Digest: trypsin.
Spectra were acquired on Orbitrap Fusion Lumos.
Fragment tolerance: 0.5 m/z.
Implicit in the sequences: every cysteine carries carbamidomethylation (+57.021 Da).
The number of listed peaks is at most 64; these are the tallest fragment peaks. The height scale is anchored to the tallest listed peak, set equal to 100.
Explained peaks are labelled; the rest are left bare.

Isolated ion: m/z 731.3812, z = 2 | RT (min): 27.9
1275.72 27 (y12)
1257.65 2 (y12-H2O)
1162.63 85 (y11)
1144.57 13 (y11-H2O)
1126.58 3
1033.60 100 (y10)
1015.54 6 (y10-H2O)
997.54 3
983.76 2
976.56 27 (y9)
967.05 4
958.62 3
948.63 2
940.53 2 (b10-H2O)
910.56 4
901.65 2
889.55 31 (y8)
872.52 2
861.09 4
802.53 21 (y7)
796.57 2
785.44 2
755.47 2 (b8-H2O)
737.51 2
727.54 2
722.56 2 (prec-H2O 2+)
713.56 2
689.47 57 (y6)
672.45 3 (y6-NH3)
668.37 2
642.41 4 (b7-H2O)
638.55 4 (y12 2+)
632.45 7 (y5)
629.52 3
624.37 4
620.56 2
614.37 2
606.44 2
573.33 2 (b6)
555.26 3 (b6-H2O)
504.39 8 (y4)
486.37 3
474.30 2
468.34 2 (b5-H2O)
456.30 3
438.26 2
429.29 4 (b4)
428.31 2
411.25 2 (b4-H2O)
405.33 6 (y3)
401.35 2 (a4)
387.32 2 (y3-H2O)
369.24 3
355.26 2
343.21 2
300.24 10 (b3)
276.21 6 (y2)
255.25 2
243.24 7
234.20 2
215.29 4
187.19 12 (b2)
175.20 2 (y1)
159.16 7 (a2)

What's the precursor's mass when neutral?
1460.748 Da, from (m/z − 1.00728) × 2.

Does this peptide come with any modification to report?
No, none to report.

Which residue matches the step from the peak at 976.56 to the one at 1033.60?
The residue mass of glycine (G) is 57.02, which matches the gap of 57.04.

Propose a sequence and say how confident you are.
SVIEGSSIGQVETR - 99%

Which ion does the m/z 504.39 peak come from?
The peak at m/z 504.39 is y4: the last 4 residues (VETR), charge 1+.

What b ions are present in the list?
b2, b3, b4 and b6.

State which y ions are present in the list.
y1, y2, y3, y4, y5, y6, y7, y8, y9, y10, y11 and y12.

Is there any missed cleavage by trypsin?
Zero missed sites.